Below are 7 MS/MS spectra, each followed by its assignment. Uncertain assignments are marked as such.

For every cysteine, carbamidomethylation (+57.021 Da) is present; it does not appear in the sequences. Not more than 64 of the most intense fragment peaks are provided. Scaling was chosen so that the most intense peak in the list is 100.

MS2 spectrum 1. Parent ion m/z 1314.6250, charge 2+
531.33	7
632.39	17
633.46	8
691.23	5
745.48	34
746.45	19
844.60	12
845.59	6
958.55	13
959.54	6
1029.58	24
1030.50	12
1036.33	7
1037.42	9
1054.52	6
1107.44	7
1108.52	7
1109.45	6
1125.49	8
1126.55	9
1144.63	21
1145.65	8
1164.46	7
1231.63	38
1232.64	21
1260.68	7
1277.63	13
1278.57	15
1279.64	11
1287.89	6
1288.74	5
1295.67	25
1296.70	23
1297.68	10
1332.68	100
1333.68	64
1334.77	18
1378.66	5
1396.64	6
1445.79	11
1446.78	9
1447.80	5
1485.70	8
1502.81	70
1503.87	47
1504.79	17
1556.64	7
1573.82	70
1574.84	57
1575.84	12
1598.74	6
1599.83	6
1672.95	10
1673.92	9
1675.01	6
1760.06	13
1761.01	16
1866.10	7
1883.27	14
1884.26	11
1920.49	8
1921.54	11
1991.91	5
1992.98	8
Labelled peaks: [(531.33, "y4"), (632.39, "y5"), (745.48, "y6"), (844.60, "y7"), (958.55, "y8"), (1029.58, "y9"), (1144.63, "y10"), (1231.63, "y11"), (1332.68, "y12"), (1445.79, "y13"), (1502.81, "y14"), (1573.82, "y15"), (1672.95, "y16"), (1760.06, "y17"), (1054.52, "b9"), (1125.49, "b10"), (1295.67, "b12"), (1396.64, "b13"), (1598.74, "b15"), (1126.55, "y10-18"), (1485.70, "y14-17"), (691.23, "b6-17"), (1036.33, "b9-18"), (1037.42, "b9-17"), (1107.44, "b10-18"), (1108.52, "b10-17"), (1164.46, "b11-18"), (1277.63, "b12-18"), (1278.57, "b12-17"), (1378.66, "b13-18"), (633.46, "y5 isotope"), (746.45, "y6 isotope"), (845.59, "y7 isotope"), (959.54, "y8 isotope"), (1030.50, "y9 isotope"), (1109.45, "b10-17 isotope"), (1145.65, "y10 isotope"), (1232.64, "y11 isotope"), (1279.64, "b12-17 isotope"), (1296.70, "b12 isotope"), (1333.68, "y12 isotope"), (1446.78, "y13 isotope"), (1503.87, "y14 isotope"), (1574.84, "y15 isotope"), (1599.83, "b15 isotope"), (1673.92, "y16 isotope"), (1761.01, "y17 isotope")]
Suggested sequence: LYNDMACSVAGITSDANVLTNELR via the M+1 peak 0.90
Modified residues: only the fixed ones | Taxon: Magallana gigas

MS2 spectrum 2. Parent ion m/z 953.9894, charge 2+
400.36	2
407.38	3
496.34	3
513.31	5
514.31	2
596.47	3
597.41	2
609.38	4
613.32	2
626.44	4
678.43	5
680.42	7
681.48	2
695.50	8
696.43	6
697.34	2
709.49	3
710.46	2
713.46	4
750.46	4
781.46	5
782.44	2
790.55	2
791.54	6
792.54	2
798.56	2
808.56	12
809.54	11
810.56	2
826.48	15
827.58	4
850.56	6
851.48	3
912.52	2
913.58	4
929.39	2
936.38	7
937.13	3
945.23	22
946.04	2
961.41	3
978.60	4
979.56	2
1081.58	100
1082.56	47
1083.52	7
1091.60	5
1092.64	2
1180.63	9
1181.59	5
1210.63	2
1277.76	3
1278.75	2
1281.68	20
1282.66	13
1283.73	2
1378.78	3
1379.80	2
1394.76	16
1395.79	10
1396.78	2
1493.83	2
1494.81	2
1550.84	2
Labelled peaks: [(750.46, "y6"), (913.58, "y7"), (1081.58, "y9"), (1180.63, "y10"), (1281.68, "y11"), (1394.76, "y12"), (1493.83, "y13"), (513.31, "b5"), (626.44, "b6"), (826.48, "b8"), (496.34, "b5-17"), (609.38, "b6-17"), (709.49, "b7-18"), (808.56, "b8-18"), (798.56, "a8"), (945.23, "parent-18(2+)"), (514.31, "b5 isotope"), (827.58, "b8 isotope"), (1082.56, "y9 isotope"), (1181.59, "y10 isotope"), (1282.66, "y11 isotope"), (1395.79, "y12 isotope"), (1494.81, "y13 isotope")]
Suggested sequence: IN[Deamidated]NAVITVPAYFNDAQR 0.50; alternatively INN[Deamidated]AVITVPAYFNDAQR 0.45

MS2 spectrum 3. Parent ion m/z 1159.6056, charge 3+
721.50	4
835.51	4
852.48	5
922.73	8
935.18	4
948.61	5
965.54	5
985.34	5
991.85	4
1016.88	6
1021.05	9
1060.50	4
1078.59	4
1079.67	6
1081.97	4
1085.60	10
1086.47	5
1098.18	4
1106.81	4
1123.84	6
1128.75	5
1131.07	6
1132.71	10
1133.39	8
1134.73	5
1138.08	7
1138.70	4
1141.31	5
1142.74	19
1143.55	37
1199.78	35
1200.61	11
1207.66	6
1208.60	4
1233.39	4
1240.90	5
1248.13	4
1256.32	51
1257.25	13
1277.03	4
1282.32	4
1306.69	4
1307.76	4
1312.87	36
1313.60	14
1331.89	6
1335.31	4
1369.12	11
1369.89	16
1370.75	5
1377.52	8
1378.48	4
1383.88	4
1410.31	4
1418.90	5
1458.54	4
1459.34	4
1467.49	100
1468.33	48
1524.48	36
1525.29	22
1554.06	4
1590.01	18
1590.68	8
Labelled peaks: [(935.18, "y17(2+)"), (1021.05, "y19(2+)"), (1085.60, "y20(2+)"), (1142.74, "y21(2+)"), (1199.78, "y22(2+)"), (1256.32, "y23(2+)"), (1312.87, "y24(2+)"), (1369.12, "y25(2+)"), (1467.49, "y27(2+)"), (1524.48, "y28(2+)"), (1590.01, "y29(2+)"), (852.48, "b8"), (965.54, "b9"), (1078.59, "b10"), (1306.69, "b12"), (721.50, "b7-18"), (835.51, "b8-17"), (948.61, "b9-17"), (1307.76, "b12 isotope")]
Suggested sequence: ALIMNPVLLLLDEATSALDAESEHLVQEAVDR via the M+1 peak 0.90
Modified residues: none | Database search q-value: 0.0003

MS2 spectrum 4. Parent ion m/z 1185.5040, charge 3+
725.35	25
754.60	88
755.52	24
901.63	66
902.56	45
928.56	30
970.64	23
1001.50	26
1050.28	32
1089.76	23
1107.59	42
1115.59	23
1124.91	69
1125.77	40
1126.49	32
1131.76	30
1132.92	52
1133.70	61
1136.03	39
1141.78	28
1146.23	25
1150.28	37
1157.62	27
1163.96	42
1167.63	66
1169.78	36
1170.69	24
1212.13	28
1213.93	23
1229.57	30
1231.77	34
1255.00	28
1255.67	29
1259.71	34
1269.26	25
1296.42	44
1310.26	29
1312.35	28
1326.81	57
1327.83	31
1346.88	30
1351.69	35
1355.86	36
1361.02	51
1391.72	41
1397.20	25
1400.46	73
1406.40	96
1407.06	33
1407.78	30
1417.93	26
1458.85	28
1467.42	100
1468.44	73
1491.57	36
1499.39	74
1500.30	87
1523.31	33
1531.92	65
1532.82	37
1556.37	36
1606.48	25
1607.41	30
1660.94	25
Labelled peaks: [(1124.91, "y20(2+)"), (1255.00, "y22(2+)"), (1312.35, "y23(2+)"), (1355.86, "y24(2+)"), (1406.40, "y25(2+)"), (1556.37, "y27(2+)"), (1606.48, "y28(2+)"), (1296.42, "b23(2+)"), (1361.02, "b24(2+)"), (1417.93, "b25(2+)"), (1660.94, "b29(2+)"), (725.35, "b6-18"), (1458.85, "b26-18(2+)")]
Suggested sequence: DNLTLWTSDMQ[Deamidated]GEDSEQRGGEQLQDVEQEES 0.35; alternatively DNLTLWTSDMQGEDSEQ[Deamidated]RGGEQLQDVEQEES 0.20; alternatively DNLTLWTSDMQGEDSEQRGGEQ[Deamidated]LQDVEQEES 0.15; alternatively DNLTLWTSDMQGEDSEQRGGEQLQ[Deamidated]DVEQEES 0.10

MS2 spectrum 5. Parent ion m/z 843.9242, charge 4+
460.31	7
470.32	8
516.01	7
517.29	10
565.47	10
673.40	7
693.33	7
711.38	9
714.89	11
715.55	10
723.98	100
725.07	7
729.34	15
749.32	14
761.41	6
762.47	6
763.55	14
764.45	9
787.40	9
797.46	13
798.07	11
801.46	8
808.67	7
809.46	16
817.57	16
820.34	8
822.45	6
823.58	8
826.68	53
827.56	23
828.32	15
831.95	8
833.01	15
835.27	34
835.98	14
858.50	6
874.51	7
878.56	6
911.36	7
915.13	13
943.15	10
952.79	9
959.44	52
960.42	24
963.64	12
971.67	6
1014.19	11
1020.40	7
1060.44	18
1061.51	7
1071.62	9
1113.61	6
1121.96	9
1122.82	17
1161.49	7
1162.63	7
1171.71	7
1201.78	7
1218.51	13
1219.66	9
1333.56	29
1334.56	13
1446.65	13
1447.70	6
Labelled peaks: [(460.31, "y4"), (517.29, "y5"), (858.50, "y8"), (878.56, "y16(2+)"), (963.64, "y18(2+)"), (1014.19, "y19(2+)"), (1071.62, "y20(2+)"), (1121.96, "y21(2+)"), (1171.71, "y22(2+)"), (565.47, "b10(2+)"), (673.40, "b12(2+)"), (1446.65, "b13"), (723.98, "b13(2+)"), (915.13, "b25(3+)"), (1162.63, "y22-18(2+)"), (714.89, "y20(3+) or b13-18(2+)"), (952.79, "b26(3+) or b18-18(2+)")]
Suggested sequence: ADKDNHVLHVTDTGIGM[Oxidation]THNDLINNLGTIAR via the M+1 peak 0.80; alternatively ADKDN[Deamidated]HVLHVTDTGIGM[Oxidation]THNDLINNLGTIAR 0.15

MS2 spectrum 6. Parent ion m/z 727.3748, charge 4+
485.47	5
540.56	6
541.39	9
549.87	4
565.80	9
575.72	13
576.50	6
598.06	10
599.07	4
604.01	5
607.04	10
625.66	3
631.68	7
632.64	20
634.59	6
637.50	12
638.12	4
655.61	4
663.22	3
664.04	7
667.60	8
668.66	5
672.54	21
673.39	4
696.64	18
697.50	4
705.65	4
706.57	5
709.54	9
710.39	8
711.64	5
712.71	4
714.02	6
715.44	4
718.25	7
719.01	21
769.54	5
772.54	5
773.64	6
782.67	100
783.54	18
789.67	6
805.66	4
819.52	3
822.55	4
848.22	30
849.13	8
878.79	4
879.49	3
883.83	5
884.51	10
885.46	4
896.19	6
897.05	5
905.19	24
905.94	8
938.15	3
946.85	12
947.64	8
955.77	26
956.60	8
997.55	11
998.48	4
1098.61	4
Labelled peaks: [(772.54, "y8"), (632.64, "y13(2+)"), (696.64, "y15(2+)"), (782.67, "y17(2+)"), (848.22, "y18(2+)"), (565.80, "y18(3+)"), (905.19, "y19(2+)"), (955.77, "y20(2+)"), (541.39, "b5"), (769.54, "b7"), (884.51, "b8"), (997.55, "b9"), (1098.61, "b10"), (607.04, "b11(2+)"), (672.54, "b12(2+)"), (822.55, "b16(2+)"), (637.50, "b6-18 or y20(3+)"), (885.46, "b8 isotope"), (998.48, "b9 isotope")]
Suggested sequence: KELGLNNDITNMN[Deamidated]GGAIALGHPLAASGTR 0.85
Modified residues: deamidation on N13 | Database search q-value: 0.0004

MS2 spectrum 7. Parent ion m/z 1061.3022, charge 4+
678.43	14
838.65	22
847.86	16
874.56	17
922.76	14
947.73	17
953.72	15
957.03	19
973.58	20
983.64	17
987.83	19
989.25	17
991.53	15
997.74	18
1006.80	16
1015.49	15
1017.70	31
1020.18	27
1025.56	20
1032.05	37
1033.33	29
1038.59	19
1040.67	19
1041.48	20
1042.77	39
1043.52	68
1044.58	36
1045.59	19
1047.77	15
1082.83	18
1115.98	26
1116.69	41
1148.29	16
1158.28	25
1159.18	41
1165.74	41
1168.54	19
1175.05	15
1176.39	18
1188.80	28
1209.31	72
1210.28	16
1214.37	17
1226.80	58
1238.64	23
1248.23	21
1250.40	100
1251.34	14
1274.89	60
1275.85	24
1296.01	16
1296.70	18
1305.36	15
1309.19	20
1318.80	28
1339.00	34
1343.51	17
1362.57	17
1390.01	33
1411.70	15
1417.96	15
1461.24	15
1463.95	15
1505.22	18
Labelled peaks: [(678.43, "y6"), (1115.98, "y20(2+)"), (1165.74, "y21(2+)"), (1209.31, "y22(2+)"), (1274.89, "y23(2+)"), (1339.00, "y24(2+)"), (1390.01, "y25(2+)"), (1032.05, "y28(3+)"), (1305.36, "b24(2+)"), (1505.22, "b28(2+)"), (1250.40, "b35(3+)")]
Suggested sequence: TDTVLPIHAEAPAFTEMSVEQEVLETGIKVVDLLAPYSK via the M+1 peak 0.50

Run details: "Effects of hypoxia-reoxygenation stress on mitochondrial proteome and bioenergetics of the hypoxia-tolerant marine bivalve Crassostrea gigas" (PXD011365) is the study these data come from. The sample was obtained from Magallana gigas. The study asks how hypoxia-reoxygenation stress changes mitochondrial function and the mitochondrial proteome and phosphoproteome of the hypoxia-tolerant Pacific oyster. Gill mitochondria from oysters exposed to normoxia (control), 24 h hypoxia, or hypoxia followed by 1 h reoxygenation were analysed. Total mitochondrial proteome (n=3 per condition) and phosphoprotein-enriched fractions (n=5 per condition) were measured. Enzymatic digestion was performed using trypsin. The fragment scans are low resolution (about ±0.5 m/z).